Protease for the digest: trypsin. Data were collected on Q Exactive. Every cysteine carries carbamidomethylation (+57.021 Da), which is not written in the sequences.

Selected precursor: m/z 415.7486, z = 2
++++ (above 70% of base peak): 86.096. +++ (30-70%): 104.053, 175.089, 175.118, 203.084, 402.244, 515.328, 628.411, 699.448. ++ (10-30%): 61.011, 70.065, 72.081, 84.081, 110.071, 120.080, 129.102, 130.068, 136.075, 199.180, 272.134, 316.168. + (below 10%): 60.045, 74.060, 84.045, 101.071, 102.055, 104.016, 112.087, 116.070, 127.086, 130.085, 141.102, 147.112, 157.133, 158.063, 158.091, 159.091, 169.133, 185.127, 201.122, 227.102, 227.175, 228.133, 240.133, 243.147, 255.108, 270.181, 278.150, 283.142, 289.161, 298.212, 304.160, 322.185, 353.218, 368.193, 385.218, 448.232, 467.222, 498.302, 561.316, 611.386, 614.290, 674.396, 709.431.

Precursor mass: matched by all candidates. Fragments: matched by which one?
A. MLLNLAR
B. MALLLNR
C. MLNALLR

(B)

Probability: 99%
Fragment ions: imm. L/I 86.10 | imm. M 104.05 | a2+ 175.09 | y4+ 515.33 | y5+ 628.41 | b2+ 203.08 | y3+ 402.24 | y6+ 699.45 | y1+ 175.12 | internal LL-CO 199.18 | y2-NH3+ 272.13 | b3+ 316.17 | y2+ 289.16 | internal LL 227.18 | y3-NH3+ 385.22 | internal AL-CO 157.13 | y1-NH3+ 158.09 | internal ALL 298.21 | internal AL 185.13 | imm. R-NH3 112.09 | y4-NH3+ 498.30 | y5-NH3+ 611.39 | internal LN 228.13